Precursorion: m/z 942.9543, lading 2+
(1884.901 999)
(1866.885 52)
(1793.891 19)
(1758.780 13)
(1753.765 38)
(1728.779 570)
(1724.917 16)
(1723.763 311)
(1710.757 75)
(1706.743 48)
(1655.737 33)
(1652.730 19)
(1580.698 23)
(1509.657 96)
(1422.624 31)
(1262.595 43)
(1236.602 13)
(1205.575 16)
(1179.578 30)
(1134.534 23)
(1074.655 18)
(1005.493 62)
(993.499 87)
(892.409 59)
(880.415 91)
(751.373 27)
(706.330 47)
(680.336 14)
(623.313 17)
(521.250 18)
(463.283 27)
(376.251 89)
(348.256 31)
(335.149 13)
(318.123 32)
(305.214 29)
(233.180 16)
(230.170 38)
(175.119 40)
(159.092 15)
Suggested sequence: [+304.2071]-ASC[+57.0215]GAEIWGQSVC[+57.0215]R, 0.99
Chemical formula: C72[13C]7H126N22[15N]2O25S2 | Matched intensity: 60% | Cleavages seen: 12 of 13 | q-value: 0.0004 | From protein: Xin actin-binding repeat-containing protein 1-like (LOC103065898, A0A9F5MTW9) | Location: 1847-1860 | Neutral mass: 1883.894 Da
Matched peaks:
  159.092 imm. W
  175.119 y_1
  305.214 cleaved tag
  318.123 y_2-NH3
  335.149 y_2
  348.256 a_1
  376.251 b_1
  463.283 b_2
  521.250 y_4
  623.313 b_3
  680.336 b_4
  706.330 y_6
  751.373 b_5
  880.415 b_6
  892.409 y_7
  993.499 b_7
  1005.493 y_8
  1134.534 y_9
  1179.578 b_8
  1205.575 y_10
  1236.602 b_9
  1262.595 y_11
  1422.624 y_12
  1509.657 y_13
  1884.901 precursor

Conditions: Species sampled: Python bivittatus. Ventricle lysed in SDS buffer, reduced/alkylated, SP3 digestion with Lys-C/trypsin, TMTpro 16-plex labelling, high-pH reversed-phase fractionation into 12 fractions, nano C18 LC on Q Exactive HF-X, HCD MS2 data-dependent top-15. Conditions of this sample: material: heart ventricle tissue; mixed: pooled feeding timepoints (TMT multiplex). Digest: trypsin. The data come from Q Exactive HF-X. Note that fragments of known charge are reported as if singly charged.